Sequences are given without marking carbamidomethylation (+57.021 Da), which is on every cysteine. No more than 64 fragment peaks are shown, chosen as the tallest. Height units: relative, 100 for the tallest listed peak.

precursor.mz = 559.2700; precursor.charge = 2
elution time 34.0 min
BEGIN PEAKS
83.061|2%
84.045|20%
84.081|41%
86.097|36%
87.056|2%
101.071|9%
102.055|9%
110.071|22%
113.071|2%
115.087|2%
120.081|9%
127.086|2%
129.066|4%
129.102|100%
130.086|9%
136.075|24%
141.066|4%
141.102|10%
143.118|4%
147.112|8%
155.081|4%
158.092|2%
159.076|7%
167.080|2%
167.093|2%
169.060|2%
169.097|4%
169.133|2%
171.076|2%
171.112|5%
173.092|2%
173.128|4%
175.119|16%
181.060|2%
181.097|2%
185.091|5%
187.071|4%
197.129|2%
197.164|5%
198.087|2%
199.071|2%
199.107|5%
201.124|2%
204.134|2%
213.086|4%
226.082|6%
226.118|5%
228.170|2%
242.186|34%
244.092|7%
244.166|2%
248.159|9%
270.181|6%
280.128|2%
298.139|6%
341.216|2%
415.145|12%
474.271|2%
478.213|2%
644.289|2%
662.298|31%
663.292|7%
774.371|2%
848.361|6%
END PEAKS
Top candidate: (+43.01)-ILADPSDDTK (confidence 99%)
PTMs: carbamylation on the N-terminus | Precursor mass error: -4.0 ppm | Intensity explained: 57% | Protein: Epiplakin (EPPK1, P58107) | Taxon: Homo sapiens | Residues whose order the peaks leave open: I1-L2, P5-S6
Fragment annotation:
immonium K-NH3	84.08
immonium L/I	86.10
a1+	129.10
y1-NH3+	130.09
y1+	147.11
internal AD-CO	159.08
internal PS-H2O	167.08
internal PS	185.09
internal AD	187.07
internal DP	213.09
a2+	242.19
y2+	248.16
b2+	270.18
b3+	341.22
internal DPSD	415.15
y4+	478.21
y6-H2O+	644.29
y6+	662.30
y8+	848.36

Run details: This sample is of Homo sapiens origin. Recorded for this sample: material: colon mucosa biopsy (sigmoid); clinical group: healthy control; method: nanoLC C18, Q Exactive Plus, positive DDA, label-free. Enzymatic digestion was performed using trypsin. The method of fragmentation was HCD.